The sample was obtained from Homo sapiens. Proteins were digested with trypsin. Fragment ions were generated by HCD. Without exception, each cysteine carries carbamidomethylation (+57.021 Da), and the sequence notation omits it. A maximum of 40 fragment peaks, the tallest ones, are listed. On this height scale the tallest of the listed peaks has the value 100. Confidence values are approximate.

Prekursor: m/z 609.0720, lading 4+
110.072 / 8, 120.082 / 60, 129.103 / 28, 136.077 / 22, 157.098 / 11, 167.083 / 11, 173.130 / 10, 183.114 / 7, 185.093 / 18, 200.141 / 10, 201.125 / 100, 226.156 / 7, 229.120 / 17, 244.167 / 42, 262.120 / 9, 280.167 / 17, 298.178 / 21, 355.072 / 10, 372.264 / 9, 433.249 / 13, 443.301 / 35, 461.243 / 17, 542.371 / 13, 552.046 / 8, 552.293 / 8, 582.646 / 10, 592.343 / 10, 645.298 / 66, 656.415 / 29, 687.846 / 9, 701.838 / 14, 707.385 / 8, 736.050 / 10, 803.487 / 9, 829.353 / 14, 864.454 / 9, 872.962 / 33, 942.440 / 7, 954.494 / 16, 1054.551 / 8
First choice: DLPSLYPSFHSASDIFNVAKPK (99%)
Molecular formula: C113H169N27O33; Mass error: +8.7 ppm; Matched intensity: 76%; Observed mass: 2432.259 Da
Peak identities: y2 +PK = 244.167, y3 +K = 372.264, y4 +A = 443.301, y5 +V = 542.371, y6 +N = 656.415, y7 +F = 803.487, y13++ = 707.385, y16++ +PSF = 872.962, y17++ +Y = 954.494, y19++ +SL = 1054.551, y20++++ +P = 552.046, b2 +DL = 229.120, b13++ = 701.838, y1-H2O = 129.103, y2-H2O = 226.156, y16-NH3++ = 864.454, a2 = 201.125, a3 = 298.178, internal PS-CO = 157.098, internal PS-H2O = 167.083, internal PS = 185.093, internal AK = 200.141, internal FN = 262.120, internal PSLY = 461.243, imm. H = 110.072, imm. F = 120.082, imm. Y = 136.077, y20++++ isotope = 552.293